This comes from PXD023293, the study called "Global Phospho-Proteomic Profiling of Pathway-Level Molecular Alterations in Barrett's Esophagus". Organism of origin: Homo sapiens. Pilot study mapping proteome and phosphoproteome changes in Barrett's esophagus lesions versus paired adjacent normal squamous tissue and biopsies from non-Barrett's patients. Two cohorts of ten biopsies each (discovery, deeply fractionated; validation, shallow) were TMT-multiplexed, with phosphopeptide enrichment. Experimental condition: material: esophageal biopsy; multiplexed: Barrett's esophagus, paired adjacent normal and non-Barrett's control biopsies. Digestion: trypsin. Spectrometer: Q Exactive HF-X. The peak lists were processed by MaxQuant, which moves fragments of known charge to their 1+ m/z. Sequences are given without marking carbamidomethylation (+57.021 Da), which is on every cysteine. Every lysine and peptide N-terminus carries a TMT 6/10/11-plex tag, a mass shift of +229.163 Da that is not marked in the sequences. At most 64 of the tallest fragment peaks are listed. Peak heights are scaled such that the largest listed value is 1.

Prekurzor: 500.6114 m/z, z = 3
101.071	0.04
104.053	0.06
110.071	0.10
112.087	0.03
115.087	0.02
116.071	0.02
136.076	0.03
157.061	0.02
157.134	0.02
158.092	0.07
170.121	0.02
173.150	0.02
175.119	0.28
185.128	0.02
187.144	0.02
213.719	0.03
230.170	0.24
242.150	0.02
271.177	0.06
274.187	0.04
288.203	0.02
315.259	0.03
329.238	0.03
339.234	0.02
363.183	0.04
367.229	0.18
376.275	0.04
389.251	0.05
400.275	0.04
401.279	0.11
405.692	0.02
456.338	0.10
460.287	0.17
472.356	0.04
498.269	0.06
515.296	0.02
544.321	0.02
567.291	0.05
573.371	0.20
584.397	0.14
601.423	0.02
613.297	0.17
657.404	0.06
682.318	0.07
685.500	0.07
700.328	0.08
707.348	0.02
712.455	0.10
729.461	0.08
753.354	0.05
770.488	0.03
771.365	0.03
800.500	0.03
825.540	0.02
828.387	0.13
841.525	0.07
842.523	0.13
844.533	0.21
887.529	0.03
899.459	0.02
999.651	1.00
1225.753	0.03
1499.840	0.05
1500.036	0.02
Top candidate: HMN[+0.9840]SAGVLATLR
Confidence: very strong
Elemental formula: C61[13C]4H111N18[15N]O19S; Error: -0.3 ppm; Bond coverage: 11 of 11; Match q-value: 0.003; From protein: 3'(2'),5'-bisphosphate nucleotidase 1 (BPNT1, O95861); Residues the ladder does not order: none
Identified fragments:
m/z 104.053: Imm-M
m/z 110.071: Imm-H
m/z 112.087: Imm-R-NH3
m/z 158.092: y1-NH3+
m/z 175.119: y1+
m/z 230.170: whole tag
m/z 271.177: y2-NH3+
m/z 288.203: y2+
m/z 339.234: a1+
m/z 367.229: b1+
m/z 389.251: y3+
m/z 405.692: b6-H2O++
m/z 460.287: y4+
m/z 498.269: b2+
m/z 573.371: y5+
m/z 613.297: b3+
m/z 682.318: b4-H2O+
m/z 700.328: b4+
m/z 729.461: y7+
m/z 753.354: b5-H2O+
m/z 771.365: b5+
m/z 800.500: y8+
m/z 828.387: b6+
m/z 887.529: y9+